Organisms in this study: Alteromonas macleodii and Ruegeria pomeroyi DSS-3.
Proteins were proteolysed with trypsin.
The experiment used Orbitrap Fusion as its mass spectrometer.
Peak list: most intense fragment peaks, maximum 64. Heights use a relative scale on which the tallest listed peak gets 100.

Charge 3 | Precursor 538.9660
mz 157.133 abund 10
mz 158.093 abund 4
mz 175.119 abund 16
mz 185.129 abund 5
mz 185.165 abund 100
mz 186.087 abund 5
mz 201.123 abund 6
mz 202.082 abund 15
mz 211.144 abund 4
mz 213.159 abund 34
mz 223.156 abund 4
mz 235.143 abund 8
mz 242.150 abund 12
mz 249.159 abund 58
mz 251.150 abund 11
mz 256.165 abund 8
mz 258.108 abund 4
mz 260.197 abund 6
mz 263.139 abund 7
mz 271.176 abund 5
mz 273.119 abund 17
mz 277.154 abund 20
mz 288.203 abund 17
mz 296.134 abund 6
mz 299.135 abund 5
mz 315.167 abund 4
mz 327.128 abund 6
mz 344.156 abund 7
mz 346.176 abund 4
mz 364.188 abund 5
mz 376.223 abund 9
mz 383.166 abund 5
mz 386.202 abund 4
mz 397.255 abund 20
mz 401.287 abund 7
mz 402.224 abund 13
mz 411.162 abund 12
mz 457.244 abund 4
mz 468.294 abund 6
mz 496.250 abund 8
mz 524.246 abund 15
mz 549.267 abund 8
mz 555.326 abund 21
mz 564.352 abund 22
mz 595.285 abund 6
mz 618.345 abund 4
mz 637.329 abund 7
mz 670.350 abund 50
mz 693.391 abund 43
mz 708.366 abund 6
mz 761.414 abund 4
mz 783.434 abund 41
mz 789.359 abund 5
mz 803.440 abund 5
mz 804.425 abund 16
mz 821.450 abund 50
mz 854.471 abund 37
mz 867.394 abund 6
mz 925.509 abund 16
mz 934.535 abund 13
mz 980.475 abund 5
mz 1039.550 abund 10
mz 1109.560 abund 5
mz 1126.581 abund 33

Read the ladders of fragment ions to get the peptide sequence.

The precursor m/z of 538.9660 at charge 3+ translates to a neutral mass of 1613.876 Da.

y series (read from the C-terminus; start 19.018, water plus a proton):
y2 260.197: +241.179 = a gap that could be K + L/I
y3 397.255: +137.058 = H
y4 468.294: +71.039 = A
y5 555.326: +87.032 = S
y6 670.350: +115.024 = D
y7 783.434: +113.084 = L/I
y8 854.471: +71.037 = A
y9 925.509: +71.038 = A
y10 1039.550: +114.041 = N
y11 1126.581: +87.031 = S
What is left from the last y ion to MH+: 488.30 = an unassigned stretch

b-ion series, N-terminus onward, starting at 1.007 (a proton):
b2 213.159: +212.152 = a gap that could be L/I + V
b3 376.223: +163.064 = Y
b? 761.414: +385.191 = an unassigned stretch

Across the two ladders, b 376.223 to the complement of y 1126.581: 113.09 = L/I

Reading, N- to C-terminus: <gap 212.152>YLSNAALDSAH<gap 241.179> (unresolved stretches are given as masses). L stands for leucine or isoleucine, which have the same mass.

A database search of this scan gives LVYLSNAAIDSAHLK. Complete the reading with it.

The gap of 212.152 is LV, calculated 212.152.
The gap of 241.179 is LK, calculated 241.179.
Its calculated mass is 1613.878 Da, and the precursor gives 1613.876.

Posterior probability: 0.99
Assignments:
- int AI-CO, 157.133
- int NA-CO, 158.093
- int AI, 185.129
- a(2), 185.165
- int NA, 186.087
- int LS, 201.123
- int SN, 202.082
- b(2), 213.159
- int HL-CO, 223.156
- int VY-CO, 235.143
- int YL-CO, 249.159
- int HL, 251.150
- int AAI, 256.165
- y(2), 260.197
- int VY, 263.139
- int SNA, 273.119
- int YL, 277.154
- int SAH, 296.134
- int LSN, 315.167
- int SNAA, 344.156
- int YLS-H2O, 346.176
- int YLS, 364.188
- b(3), 376.223
- int LSNA, 386.202
- y(3), 397.255
- int DSAH, 411.162
- y(4), 468.294
- y(5), 555.326
- y(6), 670.350
- b(7), 761.414
- y(7), 783.434
- y(8), 854.471
- y(9), 925.509
- y(10), 1039.550
- y(11)-NH3, 1109.560
- y(11), 1126.581